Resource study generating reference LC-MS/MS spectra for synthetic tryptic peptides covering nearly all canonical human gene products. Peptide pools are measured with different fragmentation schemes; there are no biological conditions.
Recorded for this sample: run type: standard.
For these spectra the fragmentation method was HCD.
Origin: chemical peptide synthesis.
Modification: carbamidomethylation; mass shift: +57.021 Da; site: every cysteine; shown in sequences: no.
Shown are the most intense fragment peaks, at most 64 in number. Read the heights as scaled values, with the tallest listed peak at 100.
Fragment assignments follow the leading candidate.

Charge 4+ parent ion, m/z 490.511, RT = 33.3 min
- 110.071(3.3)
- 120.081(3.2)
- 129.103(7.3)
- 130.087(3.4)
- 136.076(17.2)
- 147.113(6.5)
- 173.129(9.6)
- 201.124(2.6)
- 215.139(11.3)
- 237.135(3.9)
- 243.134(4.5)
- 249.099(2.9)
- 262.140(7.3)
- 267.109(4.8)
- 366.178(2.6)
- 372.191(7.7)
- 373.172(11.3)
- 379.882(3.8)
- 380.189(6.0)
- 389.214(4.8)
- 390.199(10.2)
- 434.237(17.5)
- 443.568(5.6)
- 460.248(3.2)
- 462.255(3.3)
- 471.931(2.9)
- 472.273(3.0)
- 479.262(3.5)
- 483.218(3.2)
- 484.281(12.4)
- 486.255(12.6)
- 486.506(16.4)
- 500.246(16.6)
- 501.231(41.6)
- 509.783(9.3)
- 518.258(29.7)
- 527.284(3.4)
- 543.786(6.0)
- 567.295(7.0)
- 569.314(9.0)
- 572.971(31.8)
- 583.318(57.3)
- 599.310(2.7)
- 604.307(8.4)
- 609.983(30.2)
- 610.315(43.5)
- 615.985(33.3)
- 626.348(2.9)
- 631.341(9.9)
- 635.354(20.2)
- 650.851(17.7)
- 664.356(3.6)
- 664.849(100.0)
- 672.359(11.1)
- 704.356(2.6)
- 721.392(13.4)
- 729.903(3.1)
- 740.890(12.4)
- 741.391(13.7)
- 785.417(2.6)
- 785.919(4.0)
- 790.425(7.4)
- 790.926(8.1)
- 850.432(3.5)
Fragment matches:
147.11: y1
262.14: y2
390.20: y3
518.26: y4
631.34: y5
672.36: y10++
740.89: y11++
790.43: y12++
527.28: y12+++
572.97: y13+++
615.99: y14+++
243.13: b2
479.26: b4
460.25: b7++
509.78: b8++
583.32: b9++
389.21: b9+++
664.85: b10++
443.57: b10+++
721.39: b11++
785.42: b12++
129.10: y1-H2O
130.09: y1-NH3
372.19: y3-H2O
373.17: y3-NH3
500.25: y4-H2O
501.23: y4-NH3
850.43: y13-NH3++
215.14: a2
486.26: parent-NH3++++
237.14: int HV
249.10: int EH-H2O
267.11: int EH
366.18: int EHV
110.07: imm(H)
120.08: imm(F)
136.08: imm(Y)
486.51: parent-NH3++++ M+1
741.39: y11++ M+1
785.92: b12++ M+1
790.93: y12++ M+1
Candidate: LEHVHFRVFYIQQDK (prob. 99%)
Elemental formula: C92H135N25O23
Calculated mass: 1958.0163 Da
Observed mass: 1958.015 Da